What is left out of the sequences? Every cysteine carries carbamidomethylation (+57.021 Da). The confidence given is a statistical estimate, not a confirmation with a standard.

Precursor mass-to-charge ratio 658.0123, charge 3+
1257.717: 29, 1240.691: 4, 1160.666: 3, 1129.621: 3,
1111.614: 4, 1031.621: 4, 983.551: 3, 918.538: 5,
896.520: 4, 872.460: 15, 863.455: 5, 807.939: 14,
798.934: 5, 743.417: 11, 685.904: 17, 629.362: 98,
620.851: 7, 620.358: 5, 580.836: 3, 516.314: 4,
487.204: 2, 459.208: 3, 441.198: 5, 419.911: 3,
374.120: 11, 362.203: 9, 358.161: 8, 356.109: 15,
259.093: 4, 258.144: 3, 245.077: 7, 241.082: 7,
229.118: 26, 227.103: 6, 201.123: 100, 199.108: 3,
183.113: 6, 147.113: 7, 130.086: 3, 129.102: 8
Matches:
1. DLEEDIPEISRLSISQK (99%)
Mods: none; Chemical formula: C84H142N22O32; Mass error: -0.5 ppm; Share of listed intensity explained: 94%; Cleavages seen: 10 of 16; Measured neutral mass: 1971.015 Da; Residues whose order the peaks leave open: D1-L2, S10-I14, S15-Q16
Interpreted peaks: 147.113 is y1; 362.203 is y3; 918.538 is y8; 1031.621 is y9; 516.314 is y9 2+; 1160.666 is y10; 580.836 is y10 2+; 1257.717 is y11; 629.362 is y11 2+; 685.904 is y12 2+; 743.417 is y13 2+; 807.939 is y14 2+; 872.460 is y15 2+; 229.118 is b2; 358.161 is b3; 487.204 is b4; 129.102 is y1-H2O; 130.086 is y1-NH3; 258.144 is y2-NH3; 1240.691 is y11-NH3; 620.358 is y11-H2O 2+; 620.851 is y11-NH3 2+; 798.934 is y14-H2O 2+; 863.455 is y15-H2O 2+; 201.123 is a2; 459.208 is a4; 199.108 is int. PE-CO; 227.103 is int. PE; 241.082 is int. EE-H2O; 245.077 is int. ED; 259.093 is int. EE; 356.109 is int. EED-H2O; 374.120 is int. EED

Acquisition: Conditions of this sample: run type: standard. Ions fragmented via HCD. Origin: chemical peptide synthesis.